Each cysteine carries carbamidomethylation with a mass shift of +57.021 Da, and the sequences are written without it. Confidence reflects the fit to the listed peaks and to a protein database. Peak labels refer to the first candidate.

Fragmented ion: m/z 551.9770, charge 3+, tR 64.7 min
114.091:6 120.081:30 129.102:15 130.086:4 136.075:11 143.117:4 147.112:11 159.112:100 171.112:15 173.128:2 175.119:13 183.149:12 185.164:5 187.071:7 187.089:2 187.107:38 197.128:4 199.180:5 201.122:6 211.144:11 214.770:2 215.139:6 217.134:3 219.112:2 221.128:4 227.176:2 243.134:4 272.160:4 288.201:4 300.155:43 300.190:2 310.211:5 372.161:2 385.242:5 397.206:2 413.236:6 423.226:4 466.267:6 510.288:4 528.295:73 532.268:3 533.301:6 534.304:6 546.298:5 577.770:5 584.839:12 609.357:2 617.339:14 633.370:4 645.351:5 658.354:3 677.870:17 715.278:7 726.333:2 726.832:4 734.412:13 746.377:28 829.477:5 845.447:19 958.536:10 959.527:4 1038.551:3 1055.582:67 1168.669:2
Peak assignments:
y1	175.119
y4	546.298
y5	617.339
y6	746.377
y7	845.447
y7 2+	423.226
y8	958.536
y9	1055.582
y9 2+	528.295
y10	1168.669
y10 2+	584.839
y12 2+	677.870
y13 2+	734.412
b2	187.107
b3	300.190
y9-NH3	1038.551
a2	159.112
int(LG-CO)	143.117
int(LG)	171.112
int(LP-CO)	183.149
int(GE)	187.071
int(LP)	211.144
int(EL-CO)	215.139
int(EL)	243.134
int(LGE)	300.155
int(PLV)	310.211
int(GELP)	397.206
int(LGEL)	413.236
int(PLVEA)	510.288
Candidates, best first:
1. SVLGELPLVEAENKR (confident)
Elemental formula: C72H124N20O24
Monoisotopic mass: 1652.9097 Da
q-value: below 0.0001
Precursor neutral mass: 1652.909 Da
Residues the ladder does not order: S1-V2, G4-E5, E12-K14

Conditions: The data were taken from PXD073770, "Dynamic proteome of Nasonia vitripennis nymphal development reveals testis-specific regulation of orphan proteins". Sample from Nasonia vitripennis. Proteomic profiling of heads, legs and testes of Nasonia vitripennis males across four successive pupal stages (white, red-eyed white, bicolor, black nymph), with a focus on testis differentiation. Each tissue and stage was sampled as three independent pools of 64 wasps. Proteolysis was carried out with trypsin. The measurements were made on Q Exactive HF.